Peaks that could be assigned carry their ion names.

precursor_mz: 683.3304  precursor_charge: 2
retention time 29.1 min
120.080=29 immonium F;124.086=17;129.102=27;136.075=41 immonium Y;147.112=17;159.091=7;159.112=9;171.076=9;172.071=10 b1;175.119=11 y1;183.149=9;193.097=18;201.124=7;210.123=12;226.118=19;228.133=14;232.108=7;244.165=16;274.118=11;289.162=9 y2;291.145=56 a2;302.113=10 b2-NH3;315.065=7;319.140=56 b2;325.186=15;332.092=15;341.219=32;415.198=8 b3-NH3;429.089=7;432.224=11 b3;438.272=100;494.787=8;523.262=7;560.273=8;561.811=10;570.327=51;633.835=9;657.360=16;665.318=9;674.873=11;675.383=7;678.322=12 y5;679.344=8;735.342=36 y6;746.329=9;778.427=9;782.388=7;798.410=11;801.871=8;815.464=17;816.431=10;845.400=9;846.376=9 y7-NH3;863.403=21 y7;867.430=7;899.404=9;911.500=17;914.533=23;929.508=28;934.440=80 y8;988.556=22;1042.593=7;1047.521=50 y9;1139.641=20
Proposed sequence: [Carbamidomethyl]-NFIAQGPYENR
Confidence: 70%
Could also be: none found
Measured neutral mass: 1364.646 Da

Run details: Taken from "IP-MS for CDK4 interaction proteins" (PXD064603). The sample derives from Homo sapiens. The sample: strain: HEK-293T; material: cells; genotype: Flag-CDK4 overexpression; treatment: anti-Flag immunoprecipitation; time: 48 h after transfection; extract: Flag M2-agarose pull-down, SDS-PAGE. The peptides come from proteins digested with trypsin. Tandem mass spectra were obtained on Orbitrap Fusion Lumos by means of HCD fragmentation.